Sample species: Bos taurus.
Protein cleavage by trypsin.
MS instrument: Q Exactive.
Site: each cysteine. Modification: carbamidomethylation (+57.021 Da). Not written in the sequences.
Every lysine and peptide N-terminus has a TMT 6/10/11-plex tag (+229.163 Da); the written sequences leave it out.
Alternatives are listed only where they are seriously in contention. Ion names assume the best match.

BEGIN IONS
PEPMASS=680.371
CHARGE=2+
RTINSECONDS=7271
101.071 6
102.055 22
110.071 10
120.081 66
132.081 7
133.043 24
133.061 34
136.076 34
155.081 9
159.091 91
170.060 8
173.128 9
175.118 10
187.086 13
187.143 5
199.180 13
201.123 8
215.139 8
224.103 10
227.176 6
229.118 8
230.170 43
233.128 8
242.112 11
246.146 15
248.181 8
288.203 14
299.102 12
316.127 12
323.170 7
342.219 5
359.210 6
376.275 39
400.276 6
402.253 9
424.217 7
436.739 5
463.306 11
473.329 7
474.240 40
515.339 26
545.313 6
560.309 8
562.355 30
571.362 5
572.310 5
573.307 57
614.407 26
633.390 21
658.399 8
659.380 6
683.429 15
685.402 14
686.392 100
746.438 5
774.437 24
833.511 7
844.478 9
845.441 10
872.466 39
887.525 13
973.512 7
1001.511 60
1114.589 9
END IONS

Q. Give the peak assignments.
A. 133.061 (y(1)), 246.146 (y(2)), 359.210 (b(1)), 474.240 (b(2)), 573.307 (b(3)), 686.392 (b(4)), 872.466 (b(5)), 1001.511 (b(6)), 1114.589 (b(7)), 229.118 (y(2)-NH3), 545.313 (a(3)), 658.399 (a(4)), 844.478 (a(5)), 973.512 (a(6)), 102.055 (imm. E), 159.091 (imm. W), 230.170 (tag ion)

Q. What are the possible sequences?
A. EDVIWELLN
Estimated confidence: very high, 99%

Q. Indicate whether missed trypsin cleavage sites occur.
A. It has none.

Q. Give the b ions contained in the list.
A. b1, b2, b3, b4, b5, b6 and b7.

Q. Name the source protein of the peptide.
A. Serotransferrin (TF, Q29443), residues 283 to 291.

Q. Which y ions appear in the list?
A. y1 and y2.